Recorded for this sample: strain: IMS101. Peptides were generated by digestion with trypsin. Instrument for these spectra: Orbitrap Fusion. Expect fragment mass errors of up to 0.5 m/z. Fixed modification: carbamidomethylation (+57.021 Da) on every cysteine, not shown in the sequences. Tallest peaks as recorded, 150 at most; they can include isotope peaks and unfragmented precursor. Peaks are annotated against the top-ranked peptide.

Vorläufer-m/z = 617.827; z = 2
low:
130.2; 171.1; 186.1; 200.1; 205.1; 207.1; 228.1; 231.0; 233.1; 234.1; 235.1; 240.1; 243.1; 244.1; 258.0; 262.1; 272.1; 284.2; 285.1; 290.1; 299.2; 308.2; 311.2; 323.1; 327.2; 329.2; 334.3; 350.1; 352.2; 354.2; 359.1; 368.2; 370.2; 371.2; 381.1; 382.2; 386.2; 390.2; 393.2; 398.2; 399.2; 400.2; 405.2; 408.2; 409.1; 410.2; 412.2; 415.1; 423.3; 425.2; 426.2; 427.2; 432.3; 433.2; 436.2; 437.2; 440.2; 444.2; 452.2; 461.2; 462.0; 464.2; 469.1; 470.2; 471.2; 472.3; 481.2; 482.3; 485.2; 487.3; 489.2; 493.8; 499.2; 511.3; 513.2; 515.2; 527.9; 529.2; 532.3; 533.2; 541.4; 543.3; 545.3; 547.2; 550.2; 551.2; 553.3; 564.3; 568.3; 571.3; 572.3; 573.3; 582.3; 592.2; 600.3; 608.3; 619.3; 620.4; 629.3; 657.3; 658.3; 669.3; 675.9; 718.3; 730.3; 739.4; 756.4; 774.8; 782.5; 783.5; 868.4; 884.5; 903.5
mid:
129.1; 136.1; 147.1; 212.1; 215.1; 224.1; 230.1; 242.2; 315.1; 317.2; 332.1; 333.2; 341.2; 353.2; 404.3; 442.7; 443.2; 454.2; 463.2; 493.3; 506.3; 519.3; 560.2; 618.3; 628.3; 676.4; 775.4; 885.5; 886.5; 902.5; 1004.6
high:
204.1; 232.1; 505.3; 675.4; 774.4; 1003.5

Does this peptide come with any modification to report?
No modification to report.

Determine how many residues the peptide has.
It has 12 residues.

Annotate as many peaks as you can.
129.1 -> y1-18; 147.1 -> y1; 186.1 -> y2-18; 204.1 -> y2; 215.1 -> b2-17; 232.1 -> b2; 299.2 -> y3-18; 315.1 -> b3-18; 317.2 -> y3; 333.2 -> b3; 386.2 -> y4-18; 404.3 -> y4; 405.2 -> y4 isotope; 443.2 -> b4-18; 461.2 -> b4; 487.3 -> y5-18; 493.3 -> y10-18^2+; 505.3 -> y5; 506.3 -> y5 isotope; 532.3 -> a5; 560.2 -> b5; 675.4 -> y7; 730.3 -> b7; 774.4 -> y8; 884.5 -> y9-18; 885.5 -> y9-17; 886.5 -> y9-17 isotope; 902.5 -> y9; 903.5 -> y9 isotope; 1003.5 -> y10; 1004.6 -> y10 isotope

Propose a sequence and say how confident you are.
- ACTQVGITSLGK [0.99]

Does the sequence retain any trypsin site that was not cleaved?
No.

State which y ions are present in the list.
y1, y2, y3, y4, y5, y7, y8, y9 and y10.